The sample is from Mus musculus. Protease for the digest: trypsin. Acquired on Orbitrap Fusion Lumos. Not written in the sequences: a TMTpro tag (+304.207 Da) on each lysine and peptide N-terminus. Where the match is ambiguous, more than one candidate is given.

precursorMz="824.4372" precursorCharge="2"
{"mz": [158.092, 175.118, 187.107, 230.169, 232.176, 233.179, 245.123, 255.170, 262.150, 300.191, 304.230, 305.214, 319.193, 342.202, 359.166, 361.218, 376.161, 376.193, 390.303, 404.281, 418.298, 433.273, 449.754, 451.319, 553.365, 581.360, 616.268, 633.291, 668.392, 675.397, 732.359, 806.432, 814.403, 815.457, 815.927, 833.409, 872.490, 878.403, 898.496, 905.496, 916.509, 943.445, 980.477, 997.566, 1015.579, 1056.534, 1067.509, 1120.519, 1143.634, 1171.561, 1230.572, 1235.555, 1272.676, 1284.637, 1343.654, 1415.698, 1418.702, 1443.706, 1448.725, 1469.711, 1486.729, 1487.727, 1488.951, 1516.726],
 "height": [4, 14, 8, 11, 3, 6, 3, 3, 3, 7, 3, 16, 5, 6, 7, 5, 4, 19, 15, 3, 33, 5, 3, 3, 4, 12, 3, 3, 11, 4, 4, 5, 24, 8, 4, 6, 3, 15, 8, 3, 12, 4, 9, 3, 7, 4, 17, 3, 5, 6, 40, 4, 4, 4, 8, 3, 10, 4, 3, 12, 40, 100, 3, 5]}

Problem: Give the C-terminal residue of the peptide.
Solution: Arginine (R)

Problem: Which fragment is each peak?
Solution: 158.09 is y1-NH3; 175.12 is y1; 245.12 is y2-NH3; 262.15 is y2; 305.21 is cleaved tag; 359.17 is y3-NH3; 376.19 is y3; 390.30 is a1; 418.30 is b1; 553.37 is a2; 581.36 is b2; 616.27 is y5-NH3; 633.29 is y5; 668.39 is b3; 732.36 is y6; 815.46 is b4; 815.93 is precursor-NH3^2; 833.41 is y7; 898.50 is b5-H2O; 916.51 is b5; 980.48 is y8; 997.57 is b6-H2O; 1015.58 is b6; 1067.51 is y9; 1143.63 is b7; 1230.57 is y10; 1272.68 is b8

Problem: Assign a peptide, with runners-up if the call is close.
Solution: LYSFTVQENSR, probability 99%

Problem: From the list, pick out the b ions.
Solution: b1, b2, b3, b4, b5, b6, b7 and b8.

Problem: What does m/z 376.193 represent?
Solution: m/z 376.193 represents y3, namely the last 3 residues (NSR), charge 1+.

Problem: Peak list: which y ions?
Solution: y1, y2, y3, y5, y6, y7, y8, y9 and y10.

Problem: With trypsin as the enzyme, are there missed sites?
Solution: Missed sites: 0.